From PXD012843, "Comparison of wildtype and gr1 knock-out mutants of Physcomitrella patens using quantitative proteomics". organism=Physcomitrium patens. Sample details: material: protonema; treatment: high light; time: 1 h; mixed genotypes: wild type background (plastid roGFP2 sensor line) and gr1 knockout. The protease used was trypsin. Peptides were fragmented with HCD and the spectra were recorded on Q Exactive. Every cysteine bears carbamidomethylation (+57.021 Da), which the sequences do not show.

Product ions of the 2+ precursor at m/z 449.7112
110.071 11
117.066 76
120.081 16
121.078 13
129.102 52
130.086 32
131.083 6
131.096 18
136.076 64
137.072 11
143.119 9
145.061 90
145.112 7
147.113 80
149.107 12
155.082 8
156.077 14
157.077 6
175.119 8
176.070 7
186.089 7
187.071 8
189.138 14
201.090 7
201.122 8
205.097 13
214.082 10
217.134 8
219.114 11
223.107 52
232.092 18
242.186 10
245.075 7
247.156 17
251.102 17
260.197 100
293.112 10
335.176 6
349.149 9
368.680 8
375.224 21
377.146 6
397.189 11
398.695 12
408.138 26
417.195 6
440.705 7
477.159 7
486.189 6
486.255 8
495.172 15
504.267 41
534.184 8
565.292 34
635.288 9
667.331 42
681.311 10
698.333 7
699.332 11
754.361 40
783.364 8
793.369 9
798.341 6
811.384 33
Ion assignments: 147.113 y1, 260.197 y2, 375.224 y3, 504.267 y4, 667.331 y5, 754.361 y6, 811.384 y7, 145.061 b2, 232.092 b3, 129.102 y1-H2O, 130.086 y1-NH3, 242.186 y2-H2O, 486.255 y4-H2O, 368.680 y6-H2O 2+, 793.369 y7-H2O, 397.189 y7-H2O 2+, 214.082 b3-H2O, 377.146 b4-H2O, 117.066 a2, 440.705 prec-H2O 2+, 223.107 internal-SY-CO, 245.075 internal-ED, 251.102 internal-SY, 293.112 internal-YE, 408.138 internal-YED, 495.172 internal-SYED, 136.076 immonium Y
Suggested sequence: SGSYEDIK (0.99)
Mods: none | Mass error: -0.1 ppm | Residues whose order the peaks leave open: none